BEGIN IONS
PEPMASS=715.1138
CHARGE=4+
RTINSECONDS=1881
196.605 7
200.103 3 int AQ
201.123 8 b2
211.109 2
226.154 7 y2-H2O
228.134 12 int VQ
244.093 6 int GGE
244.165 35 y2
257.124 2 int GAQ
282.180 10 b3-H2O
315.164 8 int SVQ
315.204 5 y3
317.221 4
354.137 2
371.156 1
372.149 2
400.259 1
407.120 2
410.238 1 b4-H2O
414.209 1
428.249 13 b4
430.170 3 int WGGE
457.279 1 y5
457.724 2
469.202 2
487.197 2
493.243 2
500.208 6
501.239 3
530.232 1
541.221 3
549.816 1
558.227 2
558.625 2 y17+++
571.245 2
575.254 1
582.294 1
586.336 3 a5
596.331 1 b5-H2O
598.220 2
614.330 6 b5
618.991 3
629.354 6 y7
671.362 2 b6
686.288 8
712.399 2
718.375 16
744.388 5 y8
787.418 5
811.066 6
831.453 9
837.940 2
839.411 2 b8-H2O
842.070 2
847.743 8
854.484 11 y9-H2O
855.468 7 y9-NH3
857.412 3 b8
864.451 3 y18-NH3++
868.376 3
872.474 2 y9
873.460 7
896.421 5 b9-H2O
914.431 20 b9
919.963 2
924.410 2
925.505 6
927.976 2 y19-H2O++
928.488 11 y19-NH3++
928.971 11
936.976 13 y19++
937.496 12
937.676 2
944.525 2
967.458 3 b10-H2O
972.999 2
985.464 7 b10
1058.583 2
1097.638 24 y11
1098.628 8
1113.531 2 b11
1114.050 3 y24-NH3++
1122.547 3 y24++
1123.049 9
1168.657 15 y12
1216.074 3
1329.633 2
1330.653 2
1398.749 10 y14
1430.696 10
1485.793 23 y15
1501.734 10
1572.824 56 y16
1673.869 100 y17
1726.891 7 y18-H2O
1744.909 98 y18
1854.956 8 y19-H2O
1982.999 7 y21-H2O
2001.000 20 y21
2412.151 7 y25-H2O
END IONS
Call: ISVQWGGEGAQATSSTEAPKKDTAAAAPK
Probability correct: 99%
PTMs: none | Chemical formula: C122H197N35O44 | Precursor error: +0.3 ppm | Intensity explained: 75% | Cleavages seen: 20 of 28 | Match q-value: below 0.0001 | Protein match: fumarate reductase (NADH) (SMACR_05782, A0A8S8ZKZ3) | Residues: 492-520 | Taxon: Sordaria macrospora | Neutral mass: 2856.426 Da
Probable co-eluting peptide: TAAQNIIPSSTGAAK (2+, m/z 715.38): b7 at 712.40, y8 at 718.38, y9 at 831.45, y11 at 1058.58

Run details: Species: Sordaria macrospora. The digest was prepared with trypsin.